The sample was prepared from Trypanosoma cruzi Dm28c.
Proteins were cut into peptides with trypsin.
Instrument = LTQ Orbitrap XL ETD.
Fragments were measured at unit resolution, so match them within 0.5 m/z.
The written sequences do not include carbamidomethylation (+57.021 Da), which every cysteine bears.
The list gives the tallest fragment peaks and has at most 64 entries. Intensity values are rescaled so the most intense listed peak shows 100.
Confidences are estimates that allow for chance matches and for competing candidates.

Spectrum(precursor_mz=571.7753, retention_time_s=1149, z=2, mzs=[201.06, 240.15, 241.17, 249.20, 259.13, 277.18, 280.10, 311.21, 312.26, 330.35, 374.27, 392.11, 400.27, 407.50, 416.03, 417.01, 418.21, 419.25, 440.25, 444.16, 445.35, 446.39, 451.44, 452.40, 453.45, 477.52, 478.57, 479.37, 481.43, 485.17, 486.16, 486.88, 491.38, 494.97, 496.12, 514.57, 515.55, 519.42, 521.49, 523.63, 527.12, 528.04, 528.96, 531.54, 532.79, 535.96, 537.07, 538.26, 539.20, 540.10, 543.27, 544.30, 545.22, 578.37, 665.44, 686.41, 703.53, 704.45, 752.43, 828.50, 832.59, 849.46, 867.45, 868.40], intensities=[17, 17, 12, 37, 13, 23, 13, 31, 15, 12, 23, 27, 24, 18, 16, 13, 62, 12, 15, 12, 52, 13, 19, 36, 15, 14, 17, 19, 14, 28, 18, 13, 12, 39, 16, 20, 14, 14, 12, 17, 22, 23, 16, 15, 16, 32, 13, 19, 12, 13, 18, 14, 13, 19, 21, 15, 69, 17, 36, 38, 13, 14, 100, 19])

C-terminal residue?
It is arginine (R).

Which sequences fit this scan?
(pyro)-QQAEEEAAKR
Match probability: 95%

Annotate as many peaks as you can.
240.15 b2; 311.21 b3; 374.27 y3; 440.25 b4; 445.35 y4; 446.39 y4 isotope; 452.40 y8^2+; 703.53 y6; 704.45 y6 isotope; 832.59 y7

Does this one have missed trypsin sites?
The missed-cleavage count is 1, with no cut after K9.

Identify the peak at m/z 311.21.
m/z 311.21: b3, the first 3 residues (QQA), charge 1+.